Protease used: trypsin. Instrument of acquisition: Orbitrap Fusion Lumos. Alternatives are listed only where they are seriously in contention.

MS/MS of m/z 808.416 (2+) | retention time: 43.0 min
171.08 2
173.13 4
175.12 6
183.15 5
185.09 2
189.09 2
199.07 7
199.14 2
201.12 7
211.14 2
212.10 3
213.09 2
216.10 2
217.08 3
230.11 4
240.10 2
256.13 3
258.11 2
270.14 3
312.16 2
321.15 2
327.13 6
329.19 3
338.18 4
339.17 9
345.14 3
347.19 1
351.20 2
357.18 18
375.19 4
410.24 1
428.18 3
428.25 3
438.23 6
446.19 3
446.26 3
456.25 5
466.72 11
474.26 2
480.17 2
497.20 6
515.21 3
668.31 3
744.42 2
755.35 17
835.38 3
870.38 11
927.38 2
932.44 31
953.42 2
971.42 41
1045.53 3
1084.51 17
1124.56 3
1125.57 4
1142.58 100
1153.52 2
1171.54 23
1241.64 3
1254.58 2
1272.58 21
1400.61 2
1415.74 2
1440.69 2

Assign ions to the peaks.
y(1) (175.12), y(9) (835.38), y(10) (932.44), y(10)++ (466.72), y(11) (1045.53), y(12) (1142.58), y(13) (1241.64), b(2) (201.12), b(4) (375.19), b(5) (474.26), y(12)-H2O (1124.56), b(3)-H2O (270.14), b(4)-H2O (357.18), b(5)-H2O (456.25), a(2) (173.13), a(4) (347.19), a(5) (446.26), internal TS-H2O (171.08), internal PL-CO (183.15), internal PS (185.09), internal TS (189.09), internal PL (211.14), y(12)-H2O isotope (1125.57)

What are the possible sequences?
VTSSVPLPSGSTSSPGR (0.99)
Likely interfering peptide: DTQTSITDSC(cam)AVYR (2+, m/z 808.86): b(2) (217.08), y(2) (338.18), b(3) (345.14), b(4) (446.19), y(5) (668.31), y(6) (755.35), y(7) (870.38), y(8) (971.42), y(9) (1084.51), y(10) (1171.54), y(11) (1272.58)